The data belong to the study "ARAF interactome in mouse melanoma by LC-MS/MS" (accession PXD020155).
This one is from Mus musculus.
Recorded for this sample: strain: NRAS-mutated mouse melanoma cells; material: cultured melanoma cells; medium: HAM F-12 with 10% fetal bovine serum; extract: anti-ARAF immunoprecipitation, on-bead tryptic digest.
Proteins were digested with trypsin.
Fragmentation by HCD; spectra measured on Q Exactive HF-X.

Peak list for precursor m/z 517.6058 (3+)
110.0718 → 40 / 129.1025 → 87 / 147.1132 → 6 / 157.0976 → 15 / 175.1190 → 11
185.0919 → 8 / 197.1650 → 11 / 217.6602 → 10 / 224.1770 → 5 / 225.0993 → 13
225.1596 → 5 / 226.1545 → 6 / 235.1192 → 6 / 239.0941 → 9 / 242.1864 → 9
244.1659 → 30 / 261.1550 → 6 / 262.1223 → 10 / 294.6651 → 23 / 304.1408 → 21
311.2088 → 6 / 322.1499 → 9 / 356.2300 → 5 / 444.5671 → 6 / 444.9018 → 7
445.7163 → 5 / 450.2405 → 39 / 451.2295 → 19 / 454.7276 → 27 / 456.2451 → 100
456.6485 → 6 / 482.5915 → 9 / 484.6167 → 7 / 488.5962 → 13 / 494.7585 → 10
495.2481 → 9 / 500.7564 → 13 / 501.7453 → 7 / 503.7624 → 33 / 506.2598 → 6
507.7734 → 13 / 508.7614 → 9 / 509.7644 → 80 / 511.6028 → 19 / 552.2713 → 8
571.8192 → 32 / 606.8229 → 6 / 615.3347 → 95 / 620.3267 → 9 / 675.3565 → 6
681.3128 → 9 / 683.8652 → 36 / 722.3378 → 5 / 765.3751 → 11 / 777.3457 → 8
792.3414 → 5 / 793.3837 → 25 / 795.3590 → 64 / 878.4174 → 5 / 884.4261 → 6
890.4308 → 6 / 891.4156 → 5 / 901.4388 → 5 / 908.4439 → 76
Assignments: 110.0718: immonium H; 157.0976: a2; 175.1190: y1; 185.0919: b2; 294.6651: y4 2+; 304.1408: b3-H2O; 322.1499: b3; 451.2295: y7 2+; 456.2451: y11 3+; 488.5962: y12 3+; 507.7734: y8 2+; 511.6028: parent-H2O 3+; 571.8192: y9 2+; 606.8229: y10-NH3 2+; 615.3347: y10 2+; 675.3565: y11-NH3 2+; 683.8652: y11 2+; 884.4261: y7-NH3
Plausible peptides:
1) SPHSKLPSEQRER, 99%
Formula: C64H107N23O22; Calculated mass: 1549.7961 Da; Precursor mass error: -0.3 ppm; Intensity explained: 39%; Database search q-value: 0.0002; Taxon: Mus musculus